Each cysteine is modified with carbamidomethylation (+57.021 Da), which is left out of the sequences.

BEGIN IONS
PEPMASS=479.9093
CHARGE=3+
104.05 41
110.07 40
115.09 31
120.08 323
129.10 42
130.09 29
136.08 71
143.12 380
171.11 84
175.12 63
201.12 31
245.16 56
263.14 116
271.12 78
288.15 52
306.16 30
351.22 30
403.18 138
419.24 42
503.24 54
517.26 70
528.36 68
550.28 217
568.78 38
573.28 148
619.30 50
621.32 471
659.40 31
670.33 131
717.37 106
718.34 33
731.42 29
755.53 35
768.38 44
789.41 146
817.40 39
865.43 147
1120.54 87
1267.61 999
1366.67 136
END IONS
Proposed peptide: AVMRDPFAMRPF - 99%
PTMs: none | Error: +0.3 ppm | Share of listed intensity explained: 78% | Backbone bonds with an ion: 9 of 11 | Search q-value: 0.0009 | Measured neutral mass: 1436.706 Da | Specificity: one end was not made by the enzyme | Residues the ladder does not order: R4-D5, P11-F12
Peaks accounted for: 104.05 = immonium M | 120.08 = immonium F | 143.12 = a2 | 171.11 = b2 | 263.14 = y2 | 288.15 = internal MR | 403.18 = internal MRD | 419.24 = y3 | 550.28 = y4 | 568.78 = y9++ | 573.28 = b5 | 621.32 = y5 | 670.33 = b6 | 768.38 = y6 | 789.41 = a7 | 817.40 = b7 | 865.43 = y7 | 1267.61 = y10 | 1366.67 = y11

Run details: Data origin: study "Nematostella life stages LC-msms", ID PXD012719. Sample species: Nematostella vectensis. Proteolytic enzyme: trypsin. Instrument used: Q Exactive. Charge deconvolution was applied to those fragments whose charge was readable.